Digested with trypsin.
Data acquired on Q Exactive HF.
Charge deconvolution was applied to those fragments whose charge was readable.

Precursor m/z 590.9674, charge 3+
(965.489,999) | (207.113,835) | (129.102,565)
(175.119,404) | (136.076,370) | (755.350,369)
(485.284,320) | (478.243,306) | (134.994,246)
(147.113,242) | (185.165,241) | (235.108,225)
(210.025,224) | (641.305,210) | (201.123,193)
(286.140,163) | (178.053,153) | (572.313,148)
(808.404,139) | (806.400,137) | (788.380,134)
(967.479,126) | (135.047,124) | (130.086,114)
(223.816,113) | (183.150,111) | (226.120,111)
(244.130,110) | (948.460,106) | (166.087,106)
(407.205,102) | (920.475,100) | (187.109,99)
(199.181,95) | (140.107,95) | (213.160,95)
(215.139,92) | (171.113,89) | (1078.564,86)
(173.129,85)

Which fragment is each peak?
immonium Y at 136.076; y1 at 175.119; a2 at 207.113; b2 at 235.108; int. DK at 244.130; y3 at 407.205; y4 at 478.243; y5 at 641.305; y6 at 755.350; b7-H2O at 788.380; b7 at 806.400; y8-NH3 at 948.460; y8 at 965.489; y9 at 1078.564

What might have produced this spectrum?
SFTNDKIPLNYAMTR
Estimated confidence: high
Competing matches: nothing close

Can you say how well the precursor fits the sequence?
Calculated m/z: 590.9663; error: +1.9 ppm.

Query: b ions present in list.
b2 and b7.

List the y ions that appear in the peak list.
y1, y3, y4, y5, y6, y8 and y9.

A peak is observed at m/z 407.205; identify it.
m/z 407.205 is due to y3, that is, the last 3 residues (MTR), charge 1+.